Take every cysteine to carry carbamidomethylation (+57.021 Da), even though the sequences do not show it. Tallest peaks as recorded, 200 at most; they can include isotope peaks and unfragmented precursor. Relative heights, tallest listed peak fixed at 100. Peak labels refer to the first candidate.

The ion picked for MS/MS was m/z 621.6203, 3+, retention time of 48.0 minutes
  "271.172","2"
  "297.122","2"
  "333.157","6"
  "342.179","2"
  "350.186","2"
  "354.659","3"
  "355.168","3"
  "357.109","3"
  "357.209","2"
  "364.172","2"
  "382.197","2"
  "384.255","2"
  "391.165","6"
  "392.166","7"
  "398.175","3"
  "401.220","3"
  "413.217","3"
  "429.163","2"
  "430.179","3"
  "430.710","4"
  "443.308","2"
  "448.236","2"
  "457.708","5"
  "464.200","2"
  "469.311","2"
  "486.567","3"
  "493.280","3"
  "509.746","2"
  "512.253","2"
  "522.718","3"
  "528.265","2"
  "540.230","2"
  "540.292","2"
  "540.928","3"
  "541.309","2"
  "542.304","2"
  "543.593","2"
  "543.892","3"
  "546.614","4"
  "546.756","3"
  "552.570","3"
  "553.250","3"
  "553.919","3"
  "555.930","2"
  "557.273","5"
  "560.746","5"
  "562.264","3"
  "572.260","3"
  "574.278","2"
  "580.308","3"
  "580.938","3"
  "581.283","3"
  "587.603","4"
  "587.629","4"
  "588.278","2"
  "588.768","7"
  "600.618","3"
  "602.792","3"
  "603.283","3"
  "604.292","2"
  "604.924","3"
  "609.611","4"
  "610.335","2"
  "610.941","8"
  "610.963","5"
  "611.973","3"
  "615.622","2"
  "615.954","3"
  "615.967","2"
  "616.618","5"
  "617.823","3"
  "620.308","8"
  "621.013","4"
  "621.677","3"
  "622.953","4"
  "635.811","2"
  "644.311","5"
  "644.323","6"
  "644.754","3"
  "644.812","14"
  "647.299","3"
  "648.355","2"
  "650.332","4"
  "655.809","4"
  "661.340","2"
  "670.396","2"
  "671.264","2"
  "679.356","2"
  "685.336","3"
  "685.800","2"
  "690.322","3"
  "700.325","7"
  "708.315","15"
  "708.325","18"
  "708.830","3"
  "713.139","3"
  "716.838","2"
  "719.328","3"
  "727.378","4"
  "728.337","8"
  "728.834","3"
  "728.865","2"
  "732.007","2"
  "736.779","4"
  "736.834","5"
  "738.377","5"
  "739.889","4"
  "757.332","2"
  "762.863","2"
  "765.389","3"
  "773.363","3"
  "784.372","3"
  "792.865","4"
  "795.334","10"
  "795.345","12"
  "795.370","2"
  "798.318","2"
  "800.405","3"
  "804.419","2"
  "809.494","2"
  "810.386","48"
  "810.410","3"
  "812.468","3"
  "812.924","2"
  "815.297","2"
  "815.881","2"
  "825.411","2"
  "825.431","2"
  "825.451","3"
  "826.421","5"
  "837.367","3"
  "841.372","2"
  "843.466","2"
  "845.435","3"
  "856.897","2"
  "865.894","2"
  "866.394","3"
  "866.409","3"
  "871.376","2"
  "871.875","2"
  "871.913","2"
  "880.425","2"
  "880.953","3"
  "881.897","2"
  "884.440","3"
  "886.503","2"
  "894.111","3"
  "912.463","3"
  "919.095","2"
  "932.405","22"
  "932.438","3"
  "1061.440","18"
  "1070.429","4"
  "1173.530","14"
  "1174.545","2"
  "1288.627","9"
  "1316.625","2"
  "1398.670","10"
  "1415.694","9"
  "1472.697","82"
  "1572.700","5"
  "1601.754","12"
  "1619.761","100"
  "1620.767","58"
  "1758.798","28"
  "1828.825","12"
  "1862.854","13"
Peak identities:
internal-FGQ	333.157
y5++	354.659
b3+	391.165
y6++	398.175
b4-H2O+	430.179
y7-H2O++	457.708
y3+	464.200
internal-LLEH	493.280
y8-NH3++	522.718
precursor-H2O+++	615.622
precursor-NH3+++	615.954
y10++	644.311
b12++	700.325
y5+	708.315
y12-NH3++	728.337
y12-NH3++ isotope	728.834
y6+	795.345
y13++	810.386
y14-H2O++	865.894
y14-H2O++ isotope	866.394
y14-NH3++	866.409
y7+	932.405
y8+	1061.440
y11-NH3+	1398.670
y11+	1415.694
y12+	1472.697
y13-H2O+	1601.754
y13+	1619.761
y13+ isotope	1620.767
precursor+	1862.854
Proposed peptide: NEFGQLLEHSPFCER, 99%
Molecular formula: C81H119N23O26S
Theoretical neutral mass: 1861.8417 Da
Error: -1.4 ppm
Explained intensity: 49%
Backbone bonds with an ion: 9 of 14
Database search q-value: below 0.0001
Order taken from the database: N1-E2, P11-F12, C13-R15

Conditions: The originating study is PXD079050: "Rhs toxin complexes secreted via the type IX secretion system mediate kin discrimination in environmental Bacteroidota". Origin (species): Chryseobacterium nematophagum. The sample: material: culture supernatant (secreted proteins); genotype: wild type; time: overnight culture; extract: TCA precipitation. For digestion, trypsin was used. Spectrometer: timsTOF HT.